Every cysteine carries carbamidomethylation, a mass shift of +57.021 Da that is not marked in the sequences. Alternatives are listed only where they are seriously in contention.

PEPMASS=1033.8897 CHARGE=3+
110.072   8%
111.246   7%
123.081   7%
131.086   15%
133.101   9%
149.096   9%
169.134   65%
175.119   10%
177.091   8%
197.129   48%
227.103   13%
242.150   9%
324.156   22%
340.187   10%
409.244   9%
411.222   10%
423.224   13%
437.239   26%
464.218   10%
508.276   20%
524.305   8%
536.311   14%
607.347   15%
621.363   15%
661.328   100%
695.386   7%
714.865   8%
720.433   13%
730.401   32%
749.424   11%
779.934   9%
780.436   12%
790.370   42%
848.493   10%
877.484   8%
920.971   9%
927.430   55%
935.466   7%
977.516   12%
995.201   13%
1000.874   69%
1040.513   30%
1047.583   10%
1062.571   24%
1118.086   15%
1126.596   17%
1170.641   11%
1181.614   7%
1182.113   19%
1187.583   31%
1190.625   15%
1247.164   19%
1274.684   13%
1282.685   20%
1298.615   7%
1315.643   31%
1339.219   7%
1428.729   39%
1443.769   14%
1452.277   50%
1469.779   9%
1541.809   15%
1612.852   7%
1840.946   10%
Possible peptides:
1) VPPEIALQQGLLNNAILQFLHEPSSNTR (very strong, 99%)
Elemental formula: C138H223N39O42
Theoretical neutral mass: 3098.6513 Da
Precursor mass error: -1.3 ppm
Bonds covered: 20 of 27
Measured neutral mass: 3098.647 Da
Peak annotations: {"y_1": 175.119, "y_6": 661.328, "y_7": 790.370, "y_8": 927.430, "y_8++": 464.218, "y_9": 1040.513, "y_10": 1187.583, "y_11": 1315.643, "y_12": 1428.729, "y_12++": 714.865, "y_13": 1541.809, "y_14": 1612.852, "y_16": 1840.946, "y_16++": 920.971, "y_17++": 977.516, "y_19++": 1062.571, "y_20++": 1126.596, "y_21++": 1190.625, "y_22++": 1247.164, "y_23++": 1282.685, "y_24++": 1339.219, "y_26++": 1452.277, "y_27+++": 1000.874, "b_2": 197.129, "b_4": 423.224, "b_5": 536.311, "b_6": 607.347, "b_7": 720.433, "b_8": 848.493, "y_11-NH3": 1298.615, "y_20-NH3++": 1118.086, "y_21-H2O++": 1181.614, "y_21-NH3++": 1182.113, "y_26-NH3++": 1443.769, "a_2": 169.134, "internal PE": 227.103, "internal LQ": 242.150, "internal PPE": 324.156, "internal PEI": 340.187, "internal PEIA": 411.222, "internal PPEI": 437.239, "internal PPEIA": 508.276, "internal PPEIAL": 621.363, "imm(H)": 110.072}

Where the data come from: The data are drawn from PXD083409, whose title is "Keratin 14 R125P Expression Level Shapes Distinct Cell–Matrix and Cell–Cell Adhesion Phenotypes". Species sampled: Homo sapiens. Sample details: material: integrin adhesion complexes from keratinocytes; time: 72 h culture; extract: DTBP-crosslinked integrin adhesion complex isolation, in-gel trypsin digestion. Digestion of the proteins employed trypsin. Acquisition was done on Q Exactive HF.